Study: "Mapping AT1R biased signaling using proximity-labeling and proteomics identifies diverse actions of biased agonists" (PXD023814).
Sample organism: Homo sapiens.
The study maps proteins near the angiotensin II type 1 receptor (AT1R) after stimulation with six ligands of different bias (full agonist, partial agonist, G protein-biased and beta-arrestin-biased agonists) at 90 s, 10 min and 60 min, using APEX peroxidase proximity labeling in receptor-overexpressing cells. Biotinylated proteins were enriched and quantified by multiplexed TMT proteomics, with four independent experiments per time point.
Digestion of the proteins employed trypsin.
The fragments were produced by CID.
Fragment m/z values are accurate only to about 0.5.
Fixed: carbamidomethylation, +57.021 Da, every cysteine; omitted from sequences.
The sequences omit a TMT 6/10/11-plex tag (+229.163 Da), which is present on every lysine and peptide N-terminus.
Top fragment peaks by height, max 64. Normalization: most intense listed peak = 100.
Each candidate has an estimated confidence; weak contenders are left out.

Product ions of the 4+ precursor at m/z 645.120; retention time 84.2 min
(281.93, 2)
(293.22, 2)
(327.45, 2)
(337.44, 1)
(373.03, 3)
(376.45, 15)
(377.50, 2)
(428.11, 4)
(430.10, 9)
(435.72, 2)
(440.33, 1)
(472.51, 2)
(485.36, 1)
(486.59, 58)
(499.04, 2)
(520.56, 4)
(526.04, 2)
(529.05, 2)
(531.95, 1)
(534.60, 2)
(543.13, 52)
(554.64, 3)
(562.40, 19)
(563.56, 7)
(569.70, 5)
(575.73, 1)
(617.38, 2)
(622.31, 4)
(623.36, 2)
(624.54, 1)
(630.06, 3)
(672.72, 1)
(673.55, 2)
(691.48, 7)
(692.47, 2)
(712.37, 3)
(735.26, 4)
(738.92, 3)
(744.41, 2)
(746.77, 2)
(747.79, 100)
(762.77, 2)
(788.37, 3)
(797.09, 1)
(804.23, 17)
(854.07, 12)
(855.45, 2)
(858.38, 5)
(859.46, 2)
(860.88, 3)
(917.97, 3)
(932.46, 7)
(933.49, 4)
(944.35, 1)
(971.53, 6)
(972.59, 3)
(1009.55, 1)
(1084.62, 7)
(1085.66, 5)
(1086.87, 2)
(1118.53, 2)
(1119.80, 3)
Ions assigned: [(376.45, "y1 +K"), (562.40, "y2 +W"), (691.48, "y3 +E"), (747.79, "y10++"), (804.23, "y11++ +I"), (744.41, "b5"), (858.38, "b6 +N"), (430.10, "b6++"), (971.53, "b7 +L"), (486.59, "b7++"), (1084.62, "b8 +I"), (543.13, "b8++"), (377.50, "y1 isotope"), (563.56, "y2 isotope"), (692.47, "y3 isotope"), (859.46, "b6 isotope"), (972.59, "b7 isotope"), (1085.66, "b8 isotope")]
Best hit: LAACVNLIPQITSIYEWK (prob. 99%)
Calculated mass: 2576.4442 Da; Explained intensity: 73%; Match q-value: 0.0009; Organism: Homo sapiens